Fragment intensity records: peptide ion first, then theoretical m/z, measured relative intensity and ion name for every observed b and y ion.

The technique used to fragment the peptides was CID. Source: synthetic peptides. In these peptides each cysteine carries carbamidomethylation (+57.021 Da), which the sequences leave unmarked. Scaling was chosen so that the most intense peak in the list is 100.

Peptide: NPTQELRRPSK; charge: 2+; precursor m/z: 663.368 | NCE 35
[590.32,100] b10^2+
[498.27,70] b8^2+
[557.82,33] y9^2+
[606.35,28] y10^2+
[570.25,28] b5
[756.48,18] y6
[839.44,18] b7
[487.30,16] y4
[643.40,10] y5
[331.20,10] y3
[995.54,10] b8
[507.30,7] y8^2+
[1179.62,7] b10
[441.21,7] b4
[313.15,6] b3
[683.34,6] b6
[443.27,6] y7^2+
[234.14,5] y2
[212.10,5] b2
[885.53,5] y7
[378.75,3] y6^2+
[420.22,3] b7^2+
[1013.59,3] y8
[322.20,3] y5^2+
[1114.63,1] y9
[1092.59,1] b9
[1211.69,1] y10

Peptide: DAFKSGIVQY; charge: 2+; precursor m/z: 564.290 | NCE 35
[818.44,100] b8
[473.75,98] b9^2+
[946.50,92] b9
[719.37,73] b7
[409.21,45] y3
[471.26,43] y8^2+
[310.14,41] y2
[794.44,35] y7
[666.35,33] y6
[941.51,28] y8
[182.08,26] y1
[409.72,21] b8^2+
[334.14,21] b3
[462.23,19] b4
[187.07,10] b2
[549.27,5] b5
[606.29,5] b6
[579.31,4] y5
[522.29,3] y4
[506.78,1] y9^2+
[360.19,1] b7^2+
[275.14,1] b5^2+
[303.65,1] b6^2+

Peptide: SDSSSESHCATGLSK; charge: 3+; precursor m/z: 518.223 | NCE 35
[675.80,100] y13^2+
[203.07,18] b2
[632.29,18] y12^2+
[480.73,11] y9^2+
[545.25,5] y10^2+
[733.31,4] y14^2+
[290.10,2] b3
[489.17,2] b9^2+
[464.16,2] b5
[703.78,2] b14^2+
[575.21,2] b11^2+
[505.30,1] y5
[404.25,1] y4
[576.34,1] y6
[377.13,1] b4
[593.20,1] b6
[736.37,1] y7
[368.69,1] y7^2+
[234.14,1] y2
[347.23,1] y3
[524.69,1] b10^2+
[253.15,1] y5^2+
[1089.50,1] y10
[817.30,1] b8
[960.46,1] y9

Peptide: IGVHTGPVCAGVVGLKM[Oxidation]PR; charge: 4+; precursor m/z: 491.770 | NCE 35
[522.31,100] y10^2+
[602.32,66] y11^2+
[401.88,48] y11^3+
[617.66,29] y18^3+
[486.79,19] y9^2+
[461.23,18] b9^2+
[598.66,17] y17^3+
[761.43,16] b8
[381.22,13] b8^2+
[651.85,12] y12^2+
[467.26,11] y13^3+
[652.84,9] b14^2+
[565.31,8] b6
[565.63,8] y16^3+
[519.95,7] y15^3+
[408.74,7] y7^2+
[359.21,6] y6^2+
[331.68,5] b7^2+
[547.30,5] y4
[348.54,4] y10^3+
[419.21,4] y3
[407.24,4] b4
[458.28,4] y8^2+
[700.38,3] y13^2+
[717.41,3] y6
[779.42,2] y15^2+
[272.17,2] y2
[597.32,2] b18^3+
[525.26,2] b11^2+
[171.11,2] b2
[574.80,2] b12^2+
[662.36,2] b7
[324.86,2] y9^3+
[660.39,1] y5
[728.89,1] y14^2+
[816.48,1] y7
[508.29,1] b5
[270.18,1] b3
[254.65,1] b5^2+
[305.85,1] y8^3+
[283.16,1] b6^2+
[175.12,1] y1
[274.15,1] y4^2+
[183.11,1] y4^3+
[921.46,1] b9
[709.38,1] b15^2+
[330.70,1] y5^2+
[515.96,1] b16^3+
[773.43,1] b16^2+
[204.12,1] b4^2+
[496.75,1] b10^2+
[210.11,1] y3^2+
[897.48,1] y17^2+
[1304.68,1] b14
[1049.52,1] b11
[972.57,1] y9
[895.48,1] b18^2+

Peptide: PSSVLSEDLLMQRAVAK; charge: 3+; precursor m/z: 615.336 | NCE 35
[830.46,100] y15^2+
[873.97,80] y16^2+
[737.41,67] y13^2+
[680.87,30] y12^2+
[786.94,21] y14^2+
[515.32,20] y9^2+
[815.38,6] b8
[637.35,6] y11^2+
[572.83,4] y10^2+
[484.28,4] b5
[764.40,3] b14^2+
[803.46,3] y7
[371.19,3] b4
[185.09,3] b2
[218.15,2] y2
[672.42,2] y6
[272.12,2] b3
[728.88,2] b13^2+
[928.46,2] b9
[544.36,1] y5
[402.23,1] y7^2+
[849.45,1] b16^2+
[1029.62,1] y9
[571.31,1] b6
[916.54,1] y8
[458.77,1] y8^2+
[813.93,1] b15^2+
[388.26,1] y4
[700.35,1] b7
[1144.65,1] y10
[317.22,1] y3
[1041.55,1] b10
[336.71,1] y6^2+
[1360.73,1] y12
[1172.59,1] b11
[1273.69,1] y11
[1527.78,1] b14
[1473.81,1] y13

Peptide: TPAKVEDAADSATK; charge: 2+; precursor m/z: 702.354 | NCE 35
[1006.47,100] y10
[907.40,87] y9
[603.30,59] y12^2+
[663.33,53] y7
[567.79,47] y11^2+
[406.23,41] y4
[741.38,35] b7
[998.48,35] b10
[651.83,34] y13^2+
[778.36,27] y8
[1134.56,26] y11
[497.31,21] b5
[398.24,19] b4
[1205.60,14] y12
[626.35,11] b6
[270.14,11] b3
[521.26,10] y5
[592.29,10] y6
[1156.55,10] b12
[1257.60,9] b13
[883.45,7] b9
[812.41,7] b8
[248.16,5] y2
[543.26,3] b11^2+
[629.30,3] b13^2+
[1085.51,3] b11
[319.20,2] y3
[199.11,2] b2
[578.78,1] b12^2+
[454.20,1] y9^2+
[499.74,1] b10^2+
[371.19,1] b7^2+
[442.23,1] b9^2+
[1302.65,1] y13

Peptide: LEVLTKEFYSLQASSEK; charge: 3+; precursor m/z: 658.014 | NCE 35
[865.45,100] y15^2+
[649.32,43] y6
[762.40,30] y7
[815.92,28] y14^2+
[521.26,28] y5
[726.39,21] b12^2+
[759.38,21] y13^2+
[450.22,19] y4
[849.43,17] y8
[243.13,16] b2
[805.43,11] b14^2+
[605.82,9] b10^2+
[363.19,9] y3
[425.22,7] y8^2+
[342.20,7] b3
[960.54,7] b8
[506.75,7] y9^2+
[1123.60,5] b9
[1012.49,4] y9
[556.33,4] b5
[708.85,4] y12^2+
[455.29,4] b4
[1210.64,4] b10
[813.47,3] b7
[562.31,3] b9^2+
[381.70,3] y7^2+
[684.43,3] b6
[913.46,3] b16^2+
[325.16,2] y6^2+
[929.98,2] y16^2+
[480.77,2] b8^2+
[1323.72,2] b11
[580.29,2] y10^2+
[848.94,1] b15^2+
[407.24,1] b7^2+
[276.16,1] y2
[1159.56,1] y10
[261.13,1] y5^2+
[662.36,1] b11^2+
[1288.61,1] y11
[1517.75,1] y13
[1451.78,1] b12

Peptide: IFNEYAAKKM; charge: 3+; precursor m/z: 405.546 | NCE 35
[477.74,100] y8^2+
[551.27,56] y9^2+
[261.16,9] b2
[278.15,4] y2
[469.24,3] b8^2+
[504.25,2] b4
[420.72,2] y7^2+
[548.32,1] y5
[711.39,1] y6
[533.29,1] b9^2+
[667.31,1] b5
[150.06,1] y1
[375.20,1] b3
[274.66,1] y5^2+
[239.15,1] y4^2+
[738.35,1] b6
[840.43,1] y7
[937.48,1] b8
[203.63,1] y3^2+
[809.38,1] b7

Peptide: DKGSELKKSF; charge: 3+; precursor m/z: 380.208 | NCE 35
[311.70,100] y5^2+
[448.25,68] y8^2+
[517.23,17] b5
[509.31,7] y4
[487.27,6] b9^2+
[443.75,5] b8^2+
[166.09,3] y1
[512.30,2] y9^2+
[419.74,2] y7^2+
[253.12,2] y2
[244.13,2] b2
[622.39,1] y5
[758.40,1] b7
[255.16,1] y4^2+
[630.31,1] b6
[388.18,1] b4
[301.15,1] b3
[381.21,1] y3
[751.43,1] y6
[315.66,1] b6^2+
[259.12,1] b5^2+
[191.11,1] y3^2+
[838.47,1] y7
[895.49,1] y8
[151.08,1] b3^2+
[886.50,1] b8